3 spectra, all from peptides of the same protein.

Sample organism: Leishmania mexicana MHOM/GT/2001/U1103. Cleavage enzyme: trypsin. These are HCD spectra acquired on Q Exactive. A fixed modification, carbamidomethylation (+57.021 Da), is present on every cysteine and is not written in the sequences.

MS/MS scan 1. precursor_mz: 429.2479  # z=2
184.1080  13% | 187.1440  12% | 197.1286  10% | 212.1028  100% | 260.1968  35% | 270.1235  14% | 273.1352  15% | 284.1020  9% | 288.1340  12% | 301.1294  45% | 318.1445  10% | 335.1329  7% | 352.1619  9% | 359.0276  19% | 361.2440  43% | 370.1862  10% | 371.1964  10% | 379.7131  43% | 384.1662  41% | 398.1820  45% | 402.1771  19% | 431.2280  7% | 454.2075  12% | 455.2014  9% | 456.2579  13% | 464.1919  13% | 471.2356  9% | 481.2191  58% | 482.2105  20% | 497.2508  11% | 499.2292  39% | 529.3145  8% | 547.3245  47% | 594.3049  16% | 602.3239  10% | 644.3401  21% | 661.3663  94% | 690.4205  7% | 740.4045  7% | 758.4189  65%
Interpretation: VPNWTIK
How sure: confident, 99%
Matched peaks: 197.1286 = b2, 260.1968 = y2, 361.2440 = y3, 371.1964 = y6-17(2+), 379.7131 = y6(2+), 384.1662 = internal NWT-18, 398.1820 = internal PNW, 402.1771 = internal NWT, 497.2508 = b4, 499.2292 = internal PNWT, 529.3145 = y4-18, 547.3245 = y4, 644.3401 = y5-17, 661.3663 = y5, 740.4045 = y6-18, 758.4189 = y6

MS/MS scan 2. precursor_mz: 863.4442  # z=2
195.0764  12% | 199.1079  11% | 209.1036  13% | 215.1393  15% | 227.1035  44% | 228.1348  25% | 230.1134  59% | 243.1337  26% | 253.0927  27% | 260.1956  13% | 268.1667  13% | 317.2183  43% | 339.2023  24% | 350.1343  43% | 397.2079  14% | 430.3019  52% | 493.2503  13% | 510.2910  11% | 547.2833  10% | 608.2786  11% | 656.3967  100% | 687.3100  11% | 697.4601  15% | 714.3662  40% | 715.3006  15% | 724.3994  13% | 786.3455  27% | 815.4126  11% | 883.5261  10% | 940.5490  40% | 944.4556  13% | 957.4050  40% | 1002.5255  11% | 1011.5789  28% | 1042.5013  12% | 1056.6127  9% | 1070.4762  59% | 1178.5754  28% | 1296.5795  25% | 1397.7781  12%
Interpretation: DAYIDHAGGGIPEIGIK
How sure: confident, 99%
Matched peaks: 199.1079 = internal PE-28, 209.1036 = internal HA, 215.1393 = internal EI-28, 227.1035 = internal PE, 228.1348 = internal GGI, 243.1337 = internal EI, 253.0927 = internal DH, 260.1956 = y2, 268.1667 = internal GIP, 317.2183 = y3, 350.1343 = b3, 397.2079 = internal GIPE, 430.3019 = y4, 510.2910 = internal PEIGI, 656.3967 = y6, 687.3100 = a6, 715.3006 = b6, 786.3455 = b7, 883.5261 = y9, 940.5490 = y10, 957.4050 = b10, 1011.5789 = y11, 1070.4762 = b11, 1296.5795 = b13

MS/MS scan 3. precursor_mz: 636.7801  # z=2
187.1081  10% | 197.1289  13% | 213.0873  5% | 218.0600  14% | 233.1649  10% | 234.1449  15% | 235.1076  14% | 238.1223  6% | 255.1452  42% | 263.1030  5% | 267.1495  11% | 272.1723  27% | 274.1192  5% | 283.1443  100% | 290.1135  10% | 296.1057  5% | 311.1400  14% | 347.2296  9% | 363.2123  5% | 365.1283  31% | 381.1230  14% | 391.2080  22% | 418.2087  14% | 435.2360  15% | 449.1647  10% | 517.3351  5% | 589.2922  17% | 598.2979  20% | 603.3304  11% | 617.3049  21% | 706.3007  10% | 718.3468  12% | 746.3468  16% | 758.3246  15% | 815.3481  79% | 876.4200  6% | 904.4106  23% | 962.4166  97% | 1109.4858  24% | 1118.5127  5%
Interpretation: YFFGCYYPR
How sure: confident, 99%
Matched peaks: 218.0600 = internal GC, 255.1452 = y2-17, 272.1723 = y2, 283.1443 = a2, 311.1400 = b2, 365.1283 = internal FGC, 381.1230 = internal GCY, 418.2087 = y3-17, 435.2360 = y3, 598.2979 = y4, 758.3246 = y5, 815.3481 = y6, 962.4166 = y7, 1109.4858 = y8
Apparently also in the isolation window: RFSPEETGVDFEGIISK/3 at m/z 637.66, with 234.1449 = y2, 347.2296 = y3, 391.2080 = b3, 517.3351 = y5, 617.3049 = b5, 746.3468 = b6, 904.4106 = b8, 1118.5127 = b10

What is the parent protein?
Calcium-binding protein (LMXM_29_1240, E9B0Q3).

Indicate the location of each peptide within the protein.
YFFGCYYPR (174-182), DAYIDHAGGGIPEIGIK (330-346), VPNWTIK (540-546).

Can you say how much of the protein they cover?
They cover 33 of 548 residues (6%).